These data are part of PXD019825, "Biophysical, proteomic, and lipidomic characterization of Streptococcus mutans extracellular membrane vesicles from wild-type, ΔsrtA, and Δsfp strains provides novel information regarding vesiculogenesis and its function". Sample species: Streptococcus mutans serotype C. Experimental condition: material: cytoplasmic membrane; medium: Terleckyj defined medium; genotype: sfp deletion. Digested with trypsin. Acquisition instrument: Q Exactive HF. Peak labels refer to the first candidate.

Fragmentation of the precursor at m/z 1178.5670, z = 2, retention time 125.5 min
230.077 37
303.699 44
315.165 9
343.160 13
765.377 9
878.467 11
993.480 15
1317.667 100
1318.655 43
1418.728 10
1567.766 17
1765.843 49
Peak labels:
y6: 765.377
y7 +L: 878.467
y8 +D: 993.480
y11 +PQV: 1317.667
y13 +SY: 1567.766
y15 +PT: 1765.843
b3 +DGG: 230.077
b4 +L: 343.160
a4: 315.165
Assignment: DGGLFTPTSYPQVDLDFDQLK
Conf.: 90%
Mods: none; Theoretical neutral mass: 2355.1271 Da; Precursor mass error: -3.2 ppm; Share of listed intensity explained: 73%; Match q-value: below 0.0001; Protein match: Threonine synthase (IGS65_007990, A0AAX1K1Z2); Protein positions: 28-48; Taxon: Streptococcus mutans